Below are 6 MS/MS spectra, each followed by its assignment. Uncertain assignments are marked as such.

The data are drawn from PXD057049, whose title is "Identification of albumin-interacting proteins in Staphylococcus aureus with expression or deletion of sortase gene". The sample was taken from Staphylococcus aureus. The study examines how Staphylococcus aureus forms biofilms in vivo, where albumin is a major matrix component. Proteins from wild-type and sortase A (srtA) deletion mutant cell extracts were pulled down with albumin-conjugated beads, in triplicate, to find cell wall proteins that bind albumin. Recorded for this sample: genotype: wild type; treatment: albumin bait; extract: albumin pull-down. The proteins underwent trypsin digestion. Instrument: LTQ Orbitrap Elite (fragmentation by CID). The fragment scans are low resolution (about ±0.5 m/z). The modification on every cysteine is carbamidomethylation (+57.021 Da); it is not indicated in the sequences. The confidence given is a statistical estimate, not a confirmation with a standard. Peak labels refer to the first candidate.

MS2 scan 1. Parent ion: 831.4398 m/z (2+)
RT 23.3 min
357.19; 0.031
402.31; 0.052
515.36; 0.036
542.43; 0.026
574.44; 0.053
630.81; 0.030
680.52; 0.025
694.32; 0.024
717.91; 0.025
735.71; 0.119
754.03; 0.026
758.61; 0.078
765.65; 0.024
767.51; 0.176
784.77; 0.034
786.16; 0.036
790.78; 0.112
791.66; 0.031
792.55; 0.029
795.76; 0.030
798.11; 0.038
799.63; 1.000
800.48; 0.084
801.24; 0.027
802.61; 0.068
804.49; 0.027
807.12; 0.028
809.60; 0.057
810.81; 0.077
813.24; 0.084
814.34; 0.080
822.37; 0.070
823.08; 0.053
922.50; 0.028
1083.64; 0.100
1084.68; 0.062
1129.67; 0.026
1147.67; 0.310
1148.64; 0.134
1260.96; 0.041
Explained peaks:
- b4+, 402.31
- b5+, 515.36
- y9++, 574.44
- y5+, 680.52
- y12++, 767.51
- y6+, 809.60
- y7+, 922.50
- b10+, 1083.64
- b10+ M+1, 1084.68
- y9-H2O+, 1129.67
- y9+, 1147.67
- y9+ M+1, 1148.64
Rank 1: GACLLPKIETM[+15.9949]REK
Confidence: 0.99

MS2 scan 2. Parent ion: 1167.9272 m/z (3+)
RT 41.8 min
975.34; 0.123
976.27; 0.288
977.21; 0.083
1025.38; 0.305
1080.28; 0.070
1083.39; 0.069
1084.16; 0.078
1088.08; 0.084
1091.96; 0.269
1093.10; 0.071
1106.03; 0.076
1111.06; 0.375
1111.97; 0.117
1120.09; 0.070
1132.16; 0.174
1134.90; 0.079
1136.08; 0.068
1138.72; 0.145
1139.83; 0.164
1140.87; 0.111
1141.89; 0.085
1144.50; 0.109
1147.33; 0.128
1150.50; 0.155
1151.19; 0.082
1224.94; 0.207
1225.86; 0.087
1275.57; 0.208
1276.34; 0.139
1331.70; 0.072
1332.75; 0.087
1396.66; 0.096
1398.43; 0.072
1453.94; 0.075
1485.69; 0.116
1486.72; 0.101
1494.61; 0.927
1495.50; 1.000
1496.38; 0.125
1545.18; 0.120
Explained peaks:
- y18++, 1025.38
- y31+++, 1111.06
- y20++, 1139.83
- y22++, 1224.94
- y23++, 1275.57
- y24++, 1331.70
- y25++, 1396.66
- b15+, 1453.94
- y27++, 1494.61
- y28++, 1545.18
Rank 1: TAGPSTPVEITGINDVPQAGDRFVVFSDEKQAR
Confidence: 0.90

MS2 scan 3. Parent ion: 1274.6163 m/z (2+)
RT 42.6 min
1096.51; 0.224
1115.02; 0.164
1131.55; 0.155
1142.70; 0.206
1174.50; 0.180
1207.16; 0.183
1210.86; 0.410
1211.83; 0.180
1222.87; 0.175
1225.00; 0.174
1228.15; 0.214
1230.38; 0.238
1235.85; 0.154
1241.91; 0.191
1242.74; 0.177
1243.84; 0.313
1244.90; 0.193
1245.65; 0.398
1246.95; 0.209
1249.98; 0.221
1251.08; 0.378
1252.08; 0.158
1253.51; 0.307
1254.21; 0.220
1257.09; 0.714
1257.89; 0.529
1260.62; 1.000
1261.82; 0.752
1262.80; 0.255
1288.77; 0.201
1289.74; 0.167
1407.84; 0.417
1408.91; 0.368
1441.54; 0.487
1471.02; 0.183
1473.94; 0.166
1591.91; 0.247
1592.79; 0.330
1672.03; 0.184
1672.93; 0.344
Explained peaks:
- y11+, 1260.62
- b11+, 1288.77
- b11+ M+1, 1289.74
- y12+, 1407.84
- y12+ M+1, 1408.91
- y14+, 1672.03
Rank 1: LSSGKEQFTYFPNFFHQTGQGK
Confidence: 0.60

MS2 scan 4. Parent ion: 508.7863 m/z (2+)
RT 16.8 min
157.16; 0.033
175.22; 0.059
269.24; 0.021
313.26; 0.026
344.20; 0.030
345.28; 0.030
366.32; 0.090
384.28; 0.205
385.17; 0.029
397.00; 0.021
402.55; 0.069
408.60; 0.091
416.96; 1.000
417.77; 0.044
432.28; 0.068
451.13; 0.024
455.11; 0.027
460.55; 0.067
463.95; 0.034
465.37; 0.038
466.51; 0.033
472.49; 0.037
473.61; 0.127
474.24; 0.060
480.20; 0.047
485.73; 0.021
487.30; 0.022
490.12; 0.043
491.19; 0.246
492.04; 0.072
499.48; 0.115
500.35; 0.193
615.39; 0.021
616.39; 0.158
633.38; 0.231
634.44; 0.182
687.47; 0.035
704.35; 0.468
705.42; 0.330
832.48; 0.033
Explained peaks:
- y1-H2O+, 157.16
- y1+, 175.22
- b2-H2O+, 269.24
- y2-H2O+, 313.26
- b3-NH3+ or y3-H2O+, 384.28
- b5+, 615.39
- y5+, 616.39
Rank 1: [+42.0106]-MLNLTARR
Confidence: 0.90

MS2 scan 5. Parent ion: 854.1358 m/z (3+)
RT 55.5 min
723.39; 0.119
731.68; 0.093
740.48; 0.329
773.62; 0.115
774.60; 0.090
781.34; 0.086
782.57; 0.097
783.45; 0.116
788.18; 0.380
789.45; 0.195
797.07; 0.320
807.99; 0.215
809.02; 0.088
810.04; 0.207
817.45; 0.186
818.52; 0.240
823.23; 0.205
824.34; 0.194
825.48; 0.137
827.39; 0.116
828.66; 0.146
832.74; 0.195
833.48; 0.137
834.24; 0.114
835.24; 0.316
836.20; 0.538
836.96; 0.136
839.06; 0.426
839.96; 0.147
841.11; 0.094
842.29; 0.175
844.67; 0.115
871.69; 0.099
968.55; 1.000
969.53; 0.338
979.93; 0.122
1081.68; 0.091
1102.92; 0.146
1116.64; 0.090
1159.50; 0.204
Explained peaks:
- b13++, 740.48
- y7-NH3+, 783.45
- b14++, 797.07
- y8+, 871.69
- y9+, 968.55
- y9+ M+1, 969.53
- y10+, 1081.68
- b20++, 1102.92
Rank 1: FAKESLTFDDVLLIPAQSDILPK
Confidence: 0.90

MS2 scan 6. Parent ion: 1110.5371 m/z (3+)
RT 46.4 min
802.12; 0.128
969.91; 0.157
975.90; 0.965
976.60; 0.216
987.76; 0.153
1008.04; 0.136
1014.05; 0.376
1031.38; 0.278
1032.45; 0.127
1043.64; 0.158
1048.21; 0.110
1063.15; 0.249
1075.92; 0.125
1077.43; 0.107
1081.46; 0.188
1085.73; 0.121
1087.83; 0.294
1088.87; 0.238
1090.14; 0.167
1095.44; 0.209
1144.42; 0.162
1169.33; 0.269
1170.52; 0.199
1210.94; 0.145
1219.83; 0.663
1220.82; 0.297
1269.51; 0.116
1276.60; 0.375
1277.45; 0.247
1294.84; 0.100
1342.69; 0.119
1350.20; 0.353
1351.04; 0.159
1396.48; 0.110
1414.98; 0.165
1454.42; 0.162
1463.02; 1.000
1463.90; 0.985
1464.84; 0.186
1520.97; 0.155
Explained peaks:
- y13++, 802.12
- y24+++, 975.90
- y16++, 987.76
- y17++, 1031.38
- y8+, 1043.64
- y18++, 1087.83
- y9+ or b20++, 1144.42
- y19++, 1169.33
- y20++, 1219.83
- b11+, 1269.51
- y21++, 1276.60
- y24++, 1463.02
Rank 1: SGFNPEFLTYLSNEKSNEKTQFEVTYTR
Confidence: 0.90